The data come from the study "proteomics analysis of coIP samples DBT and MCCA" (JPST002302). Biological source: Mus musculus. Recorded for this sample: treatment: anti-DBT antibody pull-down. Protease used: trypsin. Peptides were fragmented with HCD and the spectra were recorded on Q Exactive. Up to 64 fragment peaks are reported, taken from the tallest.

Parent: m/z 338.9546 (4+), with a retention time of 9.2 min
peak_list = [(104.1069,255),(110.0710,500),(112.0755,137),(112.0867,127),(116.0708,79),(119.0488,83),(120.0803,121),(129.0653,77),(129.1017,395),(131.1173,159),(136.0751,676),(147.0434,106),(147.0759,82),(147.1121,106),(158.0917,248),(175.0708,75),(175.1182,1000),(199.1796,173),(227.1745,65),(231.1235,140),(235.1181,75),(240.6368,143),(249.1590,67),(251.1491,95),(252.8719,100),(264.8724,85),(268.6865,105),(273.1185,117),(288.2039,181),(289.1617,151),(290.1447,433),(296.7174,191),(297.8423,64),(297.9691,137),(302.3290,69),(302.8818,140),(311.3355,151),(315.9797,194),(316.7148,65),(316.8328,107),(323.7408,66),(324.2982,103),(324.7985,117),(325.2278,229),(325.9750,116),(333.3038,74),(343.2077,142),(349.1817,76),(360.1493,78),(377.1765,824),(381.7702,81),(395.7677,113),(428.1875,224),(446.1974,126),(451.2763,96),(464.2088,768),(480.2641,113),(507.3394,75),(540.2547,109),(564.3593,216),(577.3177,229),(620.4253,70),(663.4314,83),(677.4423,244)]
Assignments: 110.0710 imm. H | 112.0867 imm. R-NH3 | 129.1017 b2(2+) | 147.0759 int SS-CO | 158.0917 y1-NH3 | 175.0708 int SS | 175.1182 y1 | 199.1796 int LI-CO | 227.1745 int LI | 251.1491 int HL | 273.1185 y2-NH3 | 290.1447 y2 | 360.1493 y3-NH3 | 377.1765 y3 | 395.7677 b7(2+) | 446.1974 y4-H2O | 464.2088 y4 | 507.3394 b4 | 620.4253 b5
Best match: KKHLIIGVSSDR
Confidence: 99%
Molecular formula: C59H105N19O17
Calculated monoisotopic mass: 1351.7936 Da
Matched intensity: 46%
Bond coverage: 8 of 11
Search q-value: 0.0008
Neutral mass: 1351.789 Da
Order not fixed by the main ion series: H3-L4, I6-G7